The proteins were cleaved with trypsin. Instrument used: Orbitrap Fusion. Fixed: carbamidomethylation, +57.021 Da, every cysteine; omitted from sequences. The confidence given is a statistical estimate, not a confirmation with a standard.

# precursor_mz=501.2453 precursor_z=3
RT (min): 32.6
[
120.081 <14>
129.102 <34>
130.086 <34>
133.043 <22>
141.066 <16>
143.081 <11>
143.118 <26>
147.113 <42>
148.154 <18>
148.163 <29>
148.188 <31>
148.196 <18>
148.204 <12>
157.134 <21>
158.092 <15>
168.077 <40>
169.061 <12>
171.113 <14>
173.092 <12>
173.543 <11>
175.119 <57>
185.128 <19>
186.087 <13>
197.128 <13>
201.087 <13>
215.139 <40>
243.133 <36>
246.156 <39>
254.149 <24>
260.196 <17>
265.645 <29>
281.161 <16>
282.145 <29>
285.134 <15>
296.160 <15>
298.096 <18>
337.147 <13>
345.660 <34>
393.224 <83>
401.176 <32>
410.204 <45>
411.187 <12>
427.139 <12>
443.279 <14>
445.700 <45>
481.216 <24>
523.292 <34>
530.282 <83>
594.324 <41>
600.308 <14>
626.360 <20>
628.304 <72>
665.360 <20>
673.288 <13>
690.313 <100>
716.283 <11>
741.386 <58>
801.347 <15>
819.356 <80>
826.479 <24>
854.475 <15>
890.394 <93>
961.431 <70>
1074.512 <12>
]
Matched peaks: F immonium 120.081; C(cam) immonium 133.043; AA internal 143.081; GL-CO internal 143.118; LA-CO internal 157.134; a2+ 158.092; b2-H2O+ 168.077; b2-NH3+ 169.061; GL internal 171.113; AE-CO internal 173.092; y1+ 175.119; LA internal 185.128; b2+ 186.087; AE internal 201.087; LE-CO internal 215.139; LE internal 243.133; y2+ 246.156; y4++ 265.645; b3-H2O+ 281.161; b3-NH3+ 282.145; HF internal 285.134; CH internal 298.096; y5-NH3++ 337.147; y5++ 345.660; y3+ 393.224; y6-H2O++ 401.176; b4-H2O+ 410.204; b4-NH3+ 411.187; ECH internal 427.139; y7++ 445.700; y8++ 481.216; b5-H2O+ 523.292; y4+ 530.282; b6-H2O+ 594.324; b7-H2O+ 665.360; y5-NH3+ 673.288; y5+ 690.313; y6-H2O+ 801.347; y6+ 819.356; y7+ 890.394; y8+ 961.431; y9+ 1074.512
Rank 1: QGLELAAECHFAR [firm]
Mods: only the fixed ones; Calculated mass: 1500.7143 Da; Precursor mass error: -0.2 ppm; Cleavages seen: 10 of 12; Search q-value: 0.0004; Observed mass: 1500.714 Da; Residues whose order the peaks leave open: Q1-G2, L3-E4